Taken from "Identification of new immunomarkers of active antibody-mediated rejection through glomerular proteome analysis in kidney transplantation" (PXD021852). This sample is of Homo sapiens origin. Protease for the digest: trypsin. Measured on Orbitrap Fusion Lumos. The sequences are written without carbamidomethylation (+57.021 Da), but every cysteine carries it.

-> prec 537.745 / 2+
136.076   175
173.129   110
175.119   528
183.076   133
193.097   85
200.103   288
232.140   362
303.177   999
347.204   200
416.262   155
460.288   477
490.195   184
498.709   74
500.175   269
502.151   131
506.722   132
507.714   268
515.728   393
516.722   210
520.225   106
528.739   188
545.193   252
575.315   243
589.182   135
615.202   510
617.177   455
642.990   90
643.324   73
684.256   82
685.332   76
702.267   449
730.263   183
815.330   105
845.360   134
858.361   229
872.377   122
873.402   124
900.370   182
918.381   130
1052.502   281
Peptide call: AQYDDIATR plus a sodium ion in place of a proton (+21.982 Da), site not determined, probability 90%
Observed mass: 1073.475 Da
Fragment assignments: 136.076 is Imm-Y, 175.119 is y1, 183.076 is b2-17, 200.103 is b2, 347.204 is y3, 460.288 is y4, 500.175 is b4, 528.739 is p-18^2+, 575.315 is y5, 615.202 is b5, 858.361 is y7-17, 872.377 is a8, 900.370 is b8